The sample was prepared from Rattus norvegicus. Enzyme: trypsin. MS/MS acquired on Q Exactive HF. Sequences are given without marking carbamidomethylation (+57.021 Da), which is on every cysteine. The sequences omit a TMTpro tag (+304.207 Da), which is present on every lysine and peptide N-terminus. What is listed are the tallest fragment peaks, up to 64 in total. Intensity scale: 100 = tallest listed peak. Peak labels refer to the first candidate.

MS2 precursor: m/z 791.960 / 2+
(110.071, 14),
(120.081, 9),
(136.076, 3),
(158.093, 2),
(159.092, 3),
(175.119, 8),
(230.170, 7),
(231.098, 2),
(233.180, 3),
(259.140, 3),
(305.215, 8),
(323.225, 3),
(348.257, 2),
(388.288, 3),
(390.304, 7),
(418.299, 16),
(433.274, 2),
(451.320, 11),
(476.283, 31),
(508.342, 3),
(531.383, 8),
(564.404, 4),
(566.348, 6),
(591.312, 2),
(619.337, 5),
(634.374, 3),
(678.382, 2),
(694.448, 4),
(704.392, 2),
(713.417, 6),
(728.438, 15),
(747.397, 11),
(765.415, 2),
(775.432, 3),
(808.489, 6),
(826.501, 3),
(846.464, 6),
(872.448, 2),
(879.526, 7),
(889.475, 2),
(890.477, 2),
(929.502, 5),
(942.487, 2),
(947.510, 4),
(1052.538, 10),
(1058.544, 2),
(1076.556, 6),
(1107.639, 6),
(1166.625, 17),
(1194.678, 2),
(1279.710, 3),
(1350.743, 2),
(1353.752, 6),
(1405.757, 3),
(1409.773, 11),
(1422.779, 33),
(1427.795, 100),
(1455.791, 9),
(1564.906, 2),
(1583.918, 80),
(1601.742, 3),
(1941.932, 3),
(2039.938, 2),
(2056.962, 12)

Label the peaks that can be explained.
175.119 is y1+ +R, 476.283 is y4+ +SLT, 591.312 is y5+ +D, 704.392 is y6+ +I, 775.432 is y7+ +A, 889.475 is y8+ +N, 1052.538 is y9+ +Y, 418.299 is b1+ +I, 531.383 is b2+ +I, 694.448 is b3+ +Y, 808.489 is b4+ +N, 879.526 is b5+ +A, 1107.639 is b7+ +ID, 1194.678 is b8+ +S, 158.093 is y1-NH3+, 259.140 is y2-NH3+, 872.448 is y8-NH3+, 390.304 is a1+, 136.076 is Imm-Y, 305.215 is cleaved tag, 890.477 is y8+ 13C

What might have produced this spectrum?
IIYNAIDSLTR (prob. 0.99)

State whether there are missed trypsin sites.
No missed sites.